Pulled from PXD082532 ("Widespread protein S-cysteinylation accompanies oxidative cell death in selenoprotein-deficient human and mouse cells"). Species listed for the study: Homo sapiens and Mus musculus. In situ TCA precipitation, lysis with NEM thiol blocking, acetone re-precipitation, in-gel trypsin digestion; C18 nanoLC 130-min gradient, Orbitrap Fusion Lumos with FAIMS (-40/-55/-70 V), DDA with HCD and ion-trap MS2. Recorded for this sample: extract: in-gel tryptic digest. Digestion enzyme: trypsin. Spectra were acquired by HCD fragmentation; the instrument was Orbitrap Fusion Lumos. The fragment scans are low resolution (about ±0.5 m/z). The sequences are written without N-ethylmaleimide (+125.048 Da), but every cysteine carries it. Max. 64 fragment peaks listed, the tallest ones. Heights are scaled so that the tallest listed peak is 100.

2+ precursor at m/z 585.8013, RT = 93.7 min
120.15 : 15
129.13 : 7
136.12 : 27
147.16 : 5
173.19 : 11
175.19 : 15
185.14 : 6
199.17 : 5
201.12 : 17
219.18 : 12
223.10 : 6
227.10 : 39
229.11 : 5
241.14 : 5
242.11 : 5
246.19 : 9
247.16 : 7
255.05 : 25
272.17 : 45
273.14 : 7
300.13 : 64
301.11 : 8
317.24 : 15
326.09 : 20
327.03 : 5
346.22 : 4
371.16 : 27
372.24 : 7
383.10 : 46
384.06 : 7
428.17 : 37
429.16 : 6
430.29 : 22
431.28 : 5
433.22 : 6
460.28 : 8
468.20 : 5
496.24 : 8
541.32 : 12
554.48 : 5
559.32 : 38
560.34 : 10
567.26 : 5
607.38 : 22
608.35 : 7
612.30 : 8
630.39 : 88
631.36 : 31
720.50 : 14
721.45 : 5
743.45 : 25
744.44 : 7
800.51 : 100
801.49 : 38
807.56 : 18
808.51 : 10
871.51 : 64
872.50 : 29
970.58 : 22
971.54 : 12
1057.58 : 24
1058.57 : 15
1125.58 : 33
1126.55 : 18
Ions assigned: y_1 +R 175.19; y_2 +A 246.19; y_3 +A 317.24; y_4 +L 430.29; y_5 +E 559.32; y_6 +A 630.39; y_7 +L 743.45; y_8 +G 800.51; y_9 +A 871.51; b_2 +CA 300.13; b_3 +A 371.16; b_4 +G 428.17; b_6 +LA 612.30; y_2-NH3 229.11; a_1 201.12; a_2 272.17; b_5 or y_5-H2O 541.32; b_4 13C 429.16; y_4 13C 431.28; y_5 13C 560.34; y_6 13C 631.36; y_7 13C 744.44; y_8 13C 801.49; y_9 13C 872.50
Possible peptides:
1) CAAGLAELAAR, almost certain
Molecular formula: C49H83N15O16S
Calculated mass: 1169.5863 Da
Error: +1.5 ppm
Backbone bonds with an ion: 9 of 10
Stretches of unproven order: C1-A2